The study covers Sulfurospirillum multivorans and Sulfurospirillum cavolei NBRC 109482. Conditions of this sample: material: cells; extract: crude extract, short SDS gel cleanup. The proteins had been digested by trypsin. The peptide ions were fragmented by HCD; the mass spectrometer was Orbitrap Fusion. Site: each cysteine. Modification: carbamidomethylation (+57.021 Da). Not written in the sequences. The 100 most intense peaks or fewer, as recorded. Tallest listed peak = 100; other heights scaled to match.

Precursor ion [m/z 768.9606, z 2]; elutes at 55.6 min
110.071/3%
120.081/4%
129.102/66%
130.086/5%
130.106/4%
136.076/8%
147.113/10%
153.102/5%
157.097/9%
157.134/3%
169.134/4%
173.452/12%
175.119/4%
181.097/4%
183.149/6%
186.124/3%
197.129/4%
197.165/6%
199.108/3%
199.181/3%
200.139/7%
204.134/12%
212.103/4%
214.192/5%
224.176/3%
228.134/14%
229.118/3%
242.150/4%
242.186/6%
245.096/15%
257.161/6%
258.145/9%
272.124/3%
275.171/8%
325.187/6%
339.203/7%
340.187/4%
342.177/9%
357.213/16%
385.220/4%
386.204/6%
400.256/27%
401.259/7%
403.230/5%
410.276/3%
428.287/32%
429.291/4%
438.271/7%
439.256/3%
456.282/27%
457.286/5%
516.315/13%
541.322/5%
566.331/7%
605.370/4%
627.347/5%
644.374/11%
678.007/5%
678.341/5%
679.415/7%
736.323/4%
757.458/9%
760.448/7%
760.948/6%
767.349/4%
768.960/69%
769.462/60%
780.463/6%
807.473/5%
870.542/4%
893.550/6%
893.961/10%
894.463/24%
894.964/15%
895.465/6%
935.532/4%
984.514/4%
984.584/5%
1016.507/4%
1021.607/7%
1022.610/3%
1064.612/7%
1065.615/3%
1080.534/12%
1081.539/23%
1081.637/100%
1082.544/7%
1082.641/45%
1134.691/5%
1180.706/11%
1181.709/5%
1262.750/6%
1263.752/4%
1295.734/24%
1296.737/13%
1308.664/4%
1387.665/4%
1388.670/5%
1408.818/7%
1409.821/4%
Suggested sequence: KIDVPNLLQLQQK (confidence 0.99)
Mods: none; Elemental formula: C69H121N19O20; Calculated mass: 1535.9035 Da; Backbone bonds with an ion: 12 of 12; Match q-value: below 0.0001; Protein match: DNA-directed RNA polymerase subunit beta (rpoB, A0AA86AJL6); Residues: 21-33
Explained peaks:
- 129.102: y1-H2O
- 130.086: y1-NH3
- 130.106: y1-H2O 13C
- 147.113: y1
- 169.134: int(VP-CO)
- 197.129: int(VP)
- 200.139: int(NL-CO)
- 212.103: int(PN)
- 214.192: a2
- 224.176: b2-H2O
- 228.134: int(NL)
- 229.118: int(ID)
- 242.150: int(LQ)
- 242.186: b2
- 257.161: y2-H2O
- 258.145: y2-NH3
- 275.171: y2
- 325.187: b6-H2O++
- 339.203: b3-H2O
- 340.187: b3-NH3
- 357.213: b3
- 385.220: y3-H2O
- 386.204: y3-NH3
- 403.230: y3
- 428.287: a4
- 429.291: a4 13C
- 438.271: b4-H2O
- 439.256: b4-NH3
- 456.282: b4
- 457.286: b4 13C
- 516.315: y4
- 541.322: y9++
- 566.331: int(PNLLQ)
- 627.347: y5-NH3
- 644.374: y5
- 679.415: int(PNLLQL)
- 757.458: y6
- 760.448: prec-NH3++
- 760.948: prec-NH3++ 13C
- 768.960: prec++
- 769.462: prec++ 13C
- 780.463: b7
- 870.542: y7
- 893.550: b8
- 984.584: y8
- 1021.607: b9
- 1022.610: b9 13C
- 1064.612: y9-NH3
- 1065.615: y9-NH3 13C
- 1081.637: y9
- 1082.641: y9 13C
- 1134.691: b10
- 1180.706: y10
- 1181.709: y10 13C
- 1262.750: b11
- 1263.752: b11 13C
- 1295.734: y11
- 1296.737: y11 13C
- 1408.818: y12
- 1409.821: y12 13C